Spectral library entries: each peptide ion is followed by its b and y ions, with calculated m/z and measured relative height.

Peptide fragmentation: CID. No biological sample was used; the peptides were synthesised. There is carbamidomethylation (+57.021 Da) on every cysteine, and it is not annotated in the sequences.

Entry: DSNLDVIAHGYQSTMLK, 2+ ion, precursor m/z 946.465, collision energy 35
<peaks>
	317.109 (22) (b3)
	391.237 (35) (y3)
	430.193 (54) (b4)
	464.234 (22) (y8++)
	483.238 (5) (b9++)
	492.285 (65) (y4)
	545.220 (45) (b5)
	568.282 (16) (y10++)
	579.317 (46) (y5)
	593.280 (21) (b11++)
	624.824 (51) (y11++)
	644.289 (136) (b6)
	657.310 (68) (b12++)
	674.358 (120) (y12++)
	700.826 (48) (b13++)
	707.376 (121) (y6)
	731.872 (84) (y13++)
	751.350 (75) (b14++)
	757.373 (139) (b7)
	788.414 (143) (y14++)
	828.410 (164) (b8)
	845.435 (95) (y15++)
	870.439 (223) (y7)
	888.951 (555) (y16++)
	927.460 (851) (y8)
	965.469 (179) (b9)
	1022.490 (92) (b10)
	1064.519 (686) (y9)
	1135.556 (999) (y10)
	1185.553 (121) (b11)
	1248.641 (565) (y11)
	1313.612 (152) (b12)
	1347.709 (126) (y12)
	1400.644 (40) (b13)
	1462.736 (207) (y13)
	1501.692 (49) (b14)
	1632.732 (120) (b15)
	1745.816 (214) (b16)
</peaks>

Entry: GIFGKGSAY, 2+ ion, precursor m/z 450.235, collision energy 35
<peaks>
	171.113 (224) (b2)
	182.081 (160) (y1)
	252.152 (1) (b5++)
	253.118 (69) (y2)
	263.137 (2) (y5++)
	291.648 (1) (y6++)
	318.181 (107) (b3)
	324.179 (2) (b7++)
	340.150 (3) (y3)
	359.698 (35) (b8++)
	365.182 (668) (y7++)
	375.203 (19) (b4)
	397.172 (27) (y4)
	421.724 (4) (y8++)
	503.298 (29) (b5)
	525.267 (21) (y5)
	560.319 (5) (b6)
	582.288 (295) (y6)
	647.351 (43) (b7)
	718.388 (212) (b8)
	729.357 (999) (y7)
	842.441 (1) (y8)
</peaks>

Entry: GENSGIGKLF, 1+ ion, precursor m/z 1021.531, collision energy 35
<peaks>
	301.114 (3) (b3)
	388.146 (2) (b4)
	407.265 (31) (y3)
	445.168 (10) (b5)
	464.287 (100) (y4)
	558.252 (74) (b6)
	577.371 (20) (y5)
	615.273 (34) (b7)
	634.392 (37) (y6)
	721.424 (59) (y7)
	743.368 (114) (b8)
	835.467 (117) (y8)
	856.452 (999) (b9)
	964.510 (3) (y9)
</peaks>

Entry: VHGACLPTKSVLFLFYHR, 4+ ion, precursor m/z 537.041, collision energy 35
<peaks>
	159.085 (5) (y3+++)
	175.119 (43) (y1)
	183.100 (15) (b4++)
	208.108 (2) (y4+++)
	237.135 (176) (b2)
	238.124 (41) (y3++)
	263.116 (11) (b5++)
	294.156 (30) (b3)
	294.826 (29) (y6+++)
	312.178 (219) (y2)
	319.658 (13) (b6++)
	322.173 (34) (b9+++)
	332.520 (6) (y7+++)
	351.183 (14) (b10+++)
	365.193 (21) (b4)
	365.543 (21) (y8+++)
	368.184 (106) (b7++)
	368.200 (106) (y5++)
	384.206 (8) (b11+++)
	418.708 (18) (b8++)
	421.901 (20) (b12+++)
	437.252 (39) (y10+++)
	441.735 (67) (y6++)
	470.924 (57) (b13+++)
	470.935 (57) (y11+++)
	475.241 (339) (y3)
	498.277 (66) (y7++)
	503.286 (69) (y12+++)
	525.224 (190) (b5)
	526.271 (84) (b10++)
	547.811 (25) (y8++)
	591.327 (39) (y9++)
	594.324 (84) (y14+++)
	611.996 (24) (b16+++)
	618.003 (40) (y15+++)
	622.310 (451) (y4)
	632.348 (999) (b12++)
	638.308 (158) (b6)
	655.374 (99) (y10++)
	682.696 (49) (y17+++)
	705.882 (467) (b13++)
	705.898 (467) (y11++)
	735.361 (120) (b7)
	735.394 (120) (y5)
	754.425 (142) (y12++)
	762.424 (272) (b14++)
	810.967 (20) (y13++)
	836.408 (67) (b8)
	882.462 (32) (y6)
	890.982 (12) (y14++)
	917.490 (22) (b16++)
	926.501 (18) (y15++)
	964.503 (12) (b9)
	995.546 (7) (y7)
	1023.541 (1) (y17++)
	1094.615 (2) (y8)
	1150.604 (2) (b11)
	1263.688 (1) (b12)
	1309.742 (1) (y10)
	1410.756 (2) (b13)
	1410.789 (2) (y11)
</peaks>